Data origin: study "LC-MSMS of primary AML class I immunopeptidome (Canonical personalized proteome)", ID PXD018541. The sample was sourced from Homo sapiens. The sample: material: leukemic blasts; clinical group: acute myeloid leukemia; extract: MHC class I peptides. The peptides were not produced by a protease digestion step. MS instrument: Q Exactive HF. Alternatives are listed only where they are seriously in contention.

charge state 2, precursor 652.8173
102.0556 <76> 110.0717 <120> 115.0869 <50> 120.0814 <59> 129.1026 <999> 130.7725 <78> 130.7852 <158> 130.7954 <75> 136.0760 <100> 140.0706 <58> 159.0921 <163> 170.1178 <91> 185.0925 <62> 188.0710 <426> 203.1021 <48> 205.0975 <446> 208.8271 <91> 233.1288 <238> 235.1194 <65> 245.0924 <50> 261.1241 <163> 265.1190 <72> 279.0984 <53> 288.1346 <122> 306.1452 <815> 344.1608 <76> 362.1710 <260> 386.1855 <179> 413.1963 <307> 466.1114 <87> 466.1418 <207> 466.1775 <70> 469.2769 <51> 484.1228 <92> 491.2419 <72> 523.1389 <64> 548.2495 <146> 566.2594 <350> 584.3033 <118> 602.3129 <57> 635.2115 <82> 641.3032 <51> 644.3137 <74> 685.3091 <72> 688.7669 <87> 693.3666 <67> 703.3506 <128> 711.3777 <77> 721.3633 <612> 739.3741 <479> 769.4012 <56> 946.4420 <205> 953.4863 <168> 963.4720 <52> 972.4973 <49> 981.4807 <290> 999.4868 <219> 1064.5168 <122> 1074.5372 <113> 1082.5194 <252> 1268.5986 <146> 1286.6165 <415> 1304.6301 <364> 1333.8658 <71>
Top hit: ETKKDHPYTW, near certain
Mods: none
Molecular formula: C60H85N15O18
Theoretical neutral mass: 1303.6197 Da
Error: +0.3 ppm
Bonds covered: 6 of 9
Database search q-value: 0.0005
Protein: Protein phosphatase methylesterase 1 (PPME1, Q9Y570)
Organism: Homo sapiens
Residues the ladder does not order: E1-T2, K4-D5, P7-Y8
Ion assignments:
y(2): 306.1452
b(6)-H2O: 721.3633
b(6): 739.3741
y(1): 205.0975
parent: 1304.6301
y(4): 566.2594
b(8)-H2O: 981.4807
int(PYT): 362.1710
b(9)-H2O: 1082.5194
int(PY-CO): 233.1288
b(8): 999.4868
y(7): 946.4420
immonium W: 159.0921
int(PY): 261.1241
y(4)-H2O: 548.2495
y(2)-H2O: 288.1346
immonium H: 110.0717
b(5)-H2O: 584.3033
y(8): 1074.5372
immonium Y: 136.0760
a(6): 711.3777
a(1): 102.0556
int(PYT-H2O): 344.1608
y(5)-H2O: 685.3091
int(YT): 265.1190
b(8)-H2O++: 491.2419
int(HP): 235.1194
b(5): 602.3129
b(4)-H2O: 469.2769
a(2): 203.1021